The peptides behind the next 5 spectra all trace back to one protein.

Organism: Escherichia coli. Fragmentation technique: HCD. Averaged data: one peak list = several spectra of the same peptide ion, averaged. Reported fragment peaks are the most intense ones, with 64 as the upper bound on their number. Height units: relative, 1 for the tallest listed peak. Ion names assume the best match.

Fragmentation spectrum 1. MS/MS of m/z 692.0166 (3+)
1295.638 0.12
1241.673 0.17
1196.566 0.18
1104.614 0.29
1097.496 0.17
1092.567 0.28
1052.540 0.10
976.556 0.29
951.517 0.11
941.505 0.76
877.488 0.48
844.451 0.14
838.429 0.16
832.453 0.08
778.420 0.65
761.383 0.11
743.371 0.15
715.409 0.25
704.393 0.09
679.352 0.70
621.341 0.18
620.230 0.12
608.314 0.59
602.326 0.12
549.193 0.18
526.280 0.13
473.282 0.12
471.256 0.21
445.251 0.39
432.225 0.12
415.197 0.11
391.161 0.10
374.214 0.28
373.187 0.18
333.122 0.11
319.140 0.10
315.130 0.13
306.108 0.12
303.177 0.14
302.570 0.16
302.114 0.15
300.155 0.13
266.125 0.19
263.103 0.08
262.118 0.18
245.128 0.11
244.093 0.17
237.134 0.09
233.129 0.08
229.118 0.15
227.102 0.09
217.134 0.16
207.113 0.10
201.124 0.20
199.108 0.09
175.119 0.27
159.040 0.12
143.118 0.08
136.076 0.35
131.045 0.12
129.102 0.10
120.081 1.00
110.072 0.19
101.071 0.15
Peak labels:
ion	m/z
immonium Q	101.071
immonium H	110.072
immonium F	120.081
immonium Y	136.076
y1	175.119
internal VH	237.134
internal NE	244.093
internal FN	262.118
internal HQ	266.125
y3	303.177
internal NEA	315.130
y4	374.214
internal FNE	391.161
y5	445.251
y6	608.314
y12++	621.341
y7	679.352
y8	778.420
y9	877.488
y10	976.556
y11	1104.614
y12	1241.673
Plausible peptides:
#1 D[Carboxy]FNEALVHQVVVAYAAGAR: 99%

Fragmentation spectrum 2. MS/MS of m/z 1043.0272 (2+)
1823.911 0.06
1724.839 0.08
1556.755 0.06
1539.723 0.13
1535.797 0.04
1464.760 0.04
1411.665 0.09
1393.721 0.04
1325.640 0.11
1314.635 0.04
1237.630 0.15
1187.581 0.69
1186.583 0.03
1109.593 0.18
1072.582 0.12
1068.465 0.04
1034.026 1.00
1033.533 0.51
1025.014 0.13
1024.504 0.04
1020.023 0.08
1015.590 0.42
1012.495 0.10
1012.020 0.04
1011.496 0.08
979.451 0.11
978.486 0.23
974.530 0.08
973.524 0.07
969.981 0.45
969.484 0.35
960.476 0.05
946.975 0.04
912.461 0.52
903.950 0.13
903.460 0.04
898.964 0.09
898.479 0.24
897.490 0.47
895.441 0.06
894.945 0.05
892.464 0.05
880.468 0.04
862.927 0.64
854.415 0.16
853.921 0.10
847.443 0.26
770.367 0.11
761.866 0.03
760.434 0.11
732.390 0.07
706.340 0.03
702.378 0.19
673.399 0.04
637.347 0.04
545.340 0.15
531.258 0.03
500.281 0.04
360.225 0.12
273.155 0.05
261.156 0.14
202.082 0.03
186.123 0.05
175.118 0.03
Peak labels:
ion	m/z
b3	202.082
y2	261.156
y3	360.225
b6-H2O	531.258
b14++	706.340
b15-NH3++	761.866
b15++	770.367
b9	847.443
b16-H2O++	854.415
y7-H2O	880.468
y7	898.479
b17-H2O++	903.950
b18++	969.981
precursor-H2O++	1034.026
b12	1187.581
b14	1411.665
b15	1539.723
Plausible peptides:
#1 SGGVTFAARPQDHSQK[Carboxymethyl]VNK: 99%

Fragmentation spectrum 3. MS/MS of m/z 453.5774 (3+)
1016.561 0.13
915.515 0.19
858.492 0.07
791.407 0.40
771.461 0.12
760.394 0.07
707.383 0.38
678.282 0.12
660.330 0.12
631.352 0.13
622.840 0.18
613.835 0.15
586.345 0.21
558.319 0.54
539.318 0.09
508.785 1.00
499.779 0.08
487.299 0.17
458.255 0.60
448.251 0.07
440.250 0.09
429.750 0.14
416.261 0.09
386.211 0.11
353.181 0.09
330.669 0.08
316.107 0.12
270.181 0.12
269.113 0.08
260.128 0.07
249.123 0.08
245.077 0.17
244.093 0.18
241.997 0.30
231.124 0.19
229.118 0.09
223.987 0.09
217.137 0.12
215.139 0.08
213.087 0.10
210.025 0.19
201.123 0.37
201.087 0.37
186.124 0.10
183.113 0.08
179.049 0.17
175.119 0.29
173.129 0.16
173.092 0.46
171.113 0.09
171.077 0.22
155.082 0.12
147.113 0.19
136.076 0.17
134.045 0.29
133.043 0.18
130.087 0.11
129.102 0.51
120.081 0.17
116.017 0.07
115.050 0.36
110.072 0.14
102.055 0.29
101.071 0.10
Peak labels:
ion	m/z
immonium E	102.055
b1	115.050
y1	175.119
b2	244.093
y7++	429.750
y3	458.255
y9++	508.785
y10++	558.319
y4	586.345
y11-H2O++	613.835
y11++	622.840
y6	771.461
y7	858.492
y8	915.515
y9	1016.561
Plausible peptides:
#1 [Carbamyl]-AEVTGSGKKPWR: 99%

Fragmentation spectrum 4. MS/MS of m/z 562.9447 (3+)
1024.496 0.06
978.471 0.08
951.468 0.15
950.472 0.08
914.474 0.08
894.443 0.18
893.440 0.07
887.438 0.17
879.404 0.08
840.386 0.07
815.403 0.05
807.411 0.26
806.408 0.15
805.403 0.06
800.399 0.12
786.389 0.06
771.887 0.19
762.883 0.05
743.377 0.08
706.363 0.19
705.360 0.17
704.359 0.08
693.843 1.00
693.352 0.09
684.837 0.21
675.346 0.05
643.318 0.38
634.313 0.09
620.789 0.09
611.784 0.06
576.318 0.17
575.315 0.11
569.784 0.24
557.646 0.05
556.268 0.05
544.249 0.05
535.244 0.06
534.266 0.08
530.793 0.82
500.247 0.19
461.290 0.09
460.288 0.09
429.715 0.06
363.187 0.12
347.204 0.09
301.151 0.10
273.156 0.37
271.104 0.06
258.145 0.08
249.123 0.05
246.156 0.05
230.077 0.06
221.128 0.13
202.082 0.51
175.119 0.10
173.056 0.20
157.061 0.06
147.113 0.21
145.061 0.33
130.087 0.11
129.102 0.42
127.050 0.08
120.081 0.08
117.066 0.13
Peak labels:
ion	m/z
a2	117.066
immonium F	120.081
b2-H2O	127.050
y1-H2O	129.102
y1-NH3	130.087
b2	145.061
y1	147.113
b3	202.082
internal TF-CO	221.128
internal TF	249.123
y2-H2O	258.145
a4	273.156
b4	301.151
y3	363.187
y4	500.247
y9++	534.266
y10++	569.784
y11-H2O++	634.313
y11++	643.318
y12-H2O++	684.837
y12++	693.843
y13++	743.377
y14-H2O++	762.883
y14++	771.887
y15++	800.399
y7	840.386
y8-H2O	978.471
Plausible peptides:
#1 SGGVTFAARPQDHSQ[Deamidated]K: 99%

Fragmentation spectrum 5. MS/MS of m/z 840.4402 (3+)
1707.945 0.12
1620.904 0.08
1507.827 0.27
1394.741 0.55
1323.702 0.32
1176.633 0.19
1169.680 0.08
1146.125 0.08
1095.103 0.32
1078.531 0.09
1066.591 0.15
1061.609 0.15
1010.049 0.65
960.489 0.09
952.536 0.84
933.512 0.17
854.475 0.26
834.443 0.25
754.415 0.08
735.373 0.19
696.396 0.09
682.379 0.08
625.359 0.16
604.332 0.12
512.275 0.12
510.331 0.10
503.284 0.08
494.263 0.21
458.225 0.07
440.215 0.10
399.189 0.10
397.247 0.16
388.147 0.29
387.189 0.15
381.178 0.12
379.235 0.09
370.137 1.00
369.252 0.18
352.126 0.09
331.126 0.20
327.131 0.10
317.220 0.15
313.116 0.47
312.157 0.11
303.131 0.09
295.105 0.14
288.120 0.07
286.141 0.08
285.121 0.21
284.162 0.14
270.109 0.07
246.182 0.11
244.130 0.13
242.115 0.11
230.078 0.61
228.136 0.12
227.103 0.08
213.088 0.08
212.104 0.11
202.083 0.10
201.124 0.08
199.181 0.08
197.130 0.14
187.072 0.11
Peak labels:
ion	m/z
internal AD	187.072
internal PV	197.130
internal SL	201.124
a2	202.083
internal DP	213.088
b2	230.078
internal DK	244.130
y2	246.182
internal TAD-H2O	270.109
internal PVS	284.162
internal GID	286.141
internal TAD	288.120
a3	303.131
internal DPV	312.157
b3-H2O	313.116
y3	317.220
b3	331.126
b4-H2O	370.137
internal TGID	387.189
b4	388.147
internal PVSL	397.247
internal DPVS	399.189
y5	503.284
internal PVSLI	510.331
y6	604.332
y7	735.373
y14++	754.415
y8	834.443
y16++	854.475
y9	933.512
y18++	952.536
y19++	1010.049
y10	1061.609
y20++	1066.591
y21++	1095.103
y11	1176.633
y12	1323.702
y13	1394.741
y14	1507.827
y15	1620.904
y16	1707.945
Plausible peptides:
#1 [Carbamyl]-DATGIDPVSLIAFDKVVMTADAVK: 99%

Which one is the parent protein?
Large ribosomal subunit protein uL4 (rplD, P60723).

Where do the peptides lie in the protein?
DFNEALVHQVVVAYAAGAR (22-40), AEVTGSGKKPWR (50-61), SGGVTFAARPQDHSQK (80-95), SGGVTFAARPQDHSQKVNK (80-98), DATGIDPVSLIAFDKVVMTADAVK (171-194).

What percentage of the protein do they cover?
74 of its 201 residues (37%).